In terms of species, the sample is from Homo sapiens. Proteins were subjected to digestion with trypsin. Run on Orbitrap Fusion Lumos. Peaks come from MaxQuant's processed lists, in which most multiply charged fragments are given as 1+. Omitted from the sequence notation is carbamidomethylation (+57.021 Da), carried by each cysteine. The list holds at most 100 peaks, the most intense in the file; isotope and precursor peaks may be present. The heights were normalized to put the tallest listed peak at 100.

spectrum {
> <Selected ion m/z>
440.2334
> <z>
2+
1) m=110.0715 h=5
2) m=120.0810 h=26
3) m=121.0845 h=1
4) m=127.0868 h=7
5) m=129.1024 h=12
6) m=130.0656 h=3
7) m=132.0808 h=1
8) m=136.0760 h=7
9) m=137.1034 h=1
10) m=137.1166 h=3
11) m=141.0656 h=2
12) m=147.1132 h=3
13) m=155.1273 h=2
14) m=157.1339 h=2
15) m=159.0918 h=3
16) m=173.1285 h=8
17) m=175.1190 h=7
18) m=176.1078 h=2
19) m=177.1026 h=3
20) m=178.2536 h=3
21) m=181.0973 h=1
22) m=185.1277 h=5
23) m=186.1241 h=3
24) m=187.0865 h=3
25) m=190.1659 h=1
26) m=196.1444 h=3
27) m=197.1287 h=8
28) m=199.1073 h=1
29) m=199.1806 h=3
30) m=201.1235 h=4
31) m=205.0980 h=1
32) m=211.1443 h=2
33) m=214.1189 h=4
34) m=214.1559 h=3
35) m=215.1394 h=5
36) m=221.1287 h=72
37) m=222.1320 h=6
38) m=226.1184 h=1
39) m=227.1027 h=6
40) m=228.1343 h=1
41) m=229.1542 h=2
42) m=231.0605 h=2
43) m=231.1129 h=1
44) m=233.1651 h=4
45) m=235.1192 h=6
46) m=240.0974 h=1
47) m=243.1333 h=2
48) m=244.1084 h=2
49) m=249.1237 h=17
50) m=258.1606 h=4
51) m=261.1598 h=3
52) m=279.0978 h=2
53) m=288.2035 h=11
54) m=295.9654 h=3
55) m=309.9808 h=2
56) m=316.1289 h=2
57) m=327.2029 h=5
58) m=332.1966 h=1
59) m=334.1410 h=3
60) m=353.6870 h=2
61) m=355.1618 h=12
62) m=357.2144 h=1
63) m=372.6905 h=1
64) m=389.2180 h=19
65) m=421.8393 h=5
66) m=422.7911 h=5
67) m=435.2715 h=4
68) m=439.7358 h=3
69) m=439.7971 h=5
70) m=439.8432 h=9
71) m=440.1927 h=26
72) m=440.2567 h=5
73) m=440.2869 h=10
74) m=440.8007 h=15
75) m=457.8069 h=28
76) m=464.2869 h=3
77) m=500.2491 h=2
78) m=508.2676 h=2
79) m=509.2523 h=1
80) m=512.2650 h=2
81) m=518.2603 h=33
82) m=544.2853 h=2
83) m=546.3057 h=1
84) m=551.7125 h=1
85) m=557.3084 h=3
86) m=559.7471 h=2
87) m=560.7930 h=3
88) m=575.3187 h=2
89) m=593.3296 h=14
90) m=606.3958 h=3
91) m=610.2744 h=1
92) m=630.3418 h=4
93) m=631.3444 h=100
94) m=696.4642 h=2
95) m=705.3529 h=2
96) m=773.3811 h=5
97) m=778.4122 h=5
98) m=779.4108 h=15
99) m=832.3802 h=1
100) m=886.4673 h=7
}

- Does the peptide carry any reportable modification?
  Yes. On the peptide: a heavy SILAC label on R7.

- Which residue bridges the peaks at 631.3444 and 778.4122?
  The observed gap, 147.0678, agrees with the residue mass of phenylalanine (F), 147.0684.

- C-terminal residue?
  Arginine, symbol R.

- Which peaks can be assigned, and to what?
    185.1277 y1 +R[+10.0083]
  332.1966 y2 +F
  389.2180 y3 +G
  518.2603 y4 +E
  631.3444 y5 +L
  778.4122 y6 +F
  249.1237 b2 +TF
  500.2491 y4-H2O
  231.1129 b2-H2O
  221.1287 a2
  177.1026 GF-CO internal
  205.0980 GF internal
  215.1394 LE-CO internal
  233.1651 FL-CO internal
  243.1333 LE internal
  261.1598 FL internal
  316.1289 EGF-H2O internal
  334.1410 EGF internal
  120.0810 imm F
  121.0845 imm F iso1
  222.1320 a2 iso1

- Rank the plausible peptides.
  TFLEGFR[+10.0083] - 99%

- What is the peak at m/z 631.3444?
  At m/z 631.3444: y5, corresponding to the last 5 residues (LEGFR), charge 1+.

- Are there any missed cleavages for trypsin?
  Missed sites: 0.